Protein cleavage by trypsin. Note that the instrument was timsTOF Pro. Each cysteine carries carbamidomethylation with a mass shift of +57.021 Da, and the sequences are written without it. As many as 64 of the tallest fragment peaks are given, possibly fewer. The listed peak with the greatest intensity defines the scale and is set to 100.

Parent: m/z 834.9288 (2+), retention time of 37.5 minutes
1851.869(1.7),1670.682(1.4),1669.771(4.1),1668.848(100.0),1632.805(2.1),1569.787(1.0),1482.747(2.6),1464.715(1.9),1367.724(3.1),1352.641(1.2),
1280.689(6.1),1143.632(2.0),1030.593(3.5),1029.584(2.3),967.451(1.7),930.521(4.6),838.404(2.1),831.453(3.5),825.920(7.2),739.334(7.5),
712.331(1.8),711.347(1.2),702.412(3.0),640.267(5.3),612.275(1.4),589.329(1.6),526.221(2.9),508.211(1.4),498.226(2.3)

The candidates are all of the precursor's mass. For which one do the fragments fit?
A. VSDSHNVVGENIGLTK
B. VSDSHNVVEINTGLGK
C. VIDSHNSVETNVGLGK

B
How many b and y ions match? 13 for A, 16 for B and 2 for C.

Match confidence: very high
Peaks accounted for: y6 = 589.33 | y7 = 702.41 | y8 = 831.45 | y9 = 930.52 | y10 = 1029.58 | y11 = 1143.63 | y12 = 1280.69 | y13 = 1367.72 | y14 = 1482.75 | y15 = 1569.79 | b5 = 526.22 | b6 = 640.27 | b7 = 739.33 | b8 = 838.40 | b9 = 967.45 | b13 = 1352.64 | b5-18 = 508.21 | a5 = 498.23 | a6 = 612.28 | p-18^2+ = 825.92 | p = 1668.85